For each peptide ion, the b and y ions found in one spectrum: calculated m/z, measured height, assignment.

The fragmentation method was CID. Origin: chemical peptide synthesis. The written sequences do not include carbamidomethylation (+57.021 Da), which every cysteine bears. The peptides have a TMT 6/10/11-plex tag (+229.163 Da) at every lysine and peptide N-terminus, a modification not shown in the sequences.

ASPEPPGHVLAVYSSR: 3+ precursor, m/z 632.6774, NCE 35
301.207 2 b(1)
349.183 2 y(3)
388.239 4 b(2)
447.756 2 y(8) 2+
501.764 67 b(8) 2+
512.246 10 y(4)
516.285 8 y(9) 2+
544.796 1 y(10) 2+
551.298 42 b(9) 2+
593.322 13 y(11) 2+
607.840 22 b(10) 2+
611.315 35 y(5)
614.335 100 b(4)
641.849 86 y(12) 2+
643.359 21 b(11) 2+
682.352 26 y(6)
692.893 6 b(12) 2+
711.387 5 b(5)
754.896 1 y(14) 2+
774.425 3 b(13) 2+
795.436 54 y(7)
798.412 2 y(15) 2+
817.941 1 b(14) 2+
861.457 3 b(15) 2+
865.462 13 b(7)
894.504 21 y(8)
1031.563 3 y(9)
1088.585 3 y(10)
1185.637 4 y(11)

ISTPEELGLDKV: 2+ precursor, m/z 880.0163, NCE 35
343.254 22 b(1)
430.286 21 b(2)
475.344 100 y(2)
501.805 1 y(7) 2+
531.334 37 b(3)
590.371 13 y(3)
614.853 2 y(9) 2+
703.455 7 y(4)
757.429 20 b(5)
760.477 30 y(5)
821.477 52 b(11) 2+
873.561 16 y(6)
886.472 16 b(6)
999.556 20 b(7)
1002.603 16 y(7)
1056.578 8 b(8)
1131.646 2 y(8)
1169.661 10 b(9)
1228.699 85 y(9)
1284.688 94 b(10)
1329.746 12 y(10)
1416.778 44 y(11)

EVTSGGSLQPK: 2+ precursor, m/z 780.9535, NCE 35
359.213 23 b(1)
376.276 12 y(1)
458.281 17 b(2)
473.328 100 y(2)
559.329 13 b(3)
601.387 7 y(3)
646.361 9 b(4)
703.382 10 b(5)
714.471 6 y(4)
760.404 7 b(6)
801.503 5 y(5)
847.436 16 b(7)
858.525 6 y(6)
915.546 13 y(7)
960.520 18 b(8)
1002.578 14 y(8)
1088.578 72 b(9)
1103.626 21 y(9)
1185.631 2 b(10)
1202.694 12 y(10)

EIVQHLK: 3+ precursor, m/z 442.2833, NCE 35
313.713 38 y(3) 2+
359.213 5 b(1)
376.276 100 y(1)
377.742 18 y(4) 2+
418.745 97 b(5) 2+
427.276 5 y(5) 2+
472.297 19 b(2)
475.287 33 b(6) 2+
483.819 6 y(6) 2+
489.360 93 y(2)
571.365 35 b(3)
626.419 27 y(3)
699.424 77 b(4)
836.483 3 b(5)

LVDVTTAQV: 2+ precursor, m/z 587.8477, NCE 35
246.145 33 y(2)
317.182 7 y(3)
418.230 11 y(4)
442.323 4 b(2)
519.277 15 y(5)
557.350 11 b(3)
656.418 33 b(4)
757.466 56 b(5)
858.513 63 b(6)
929.551 100 b(7)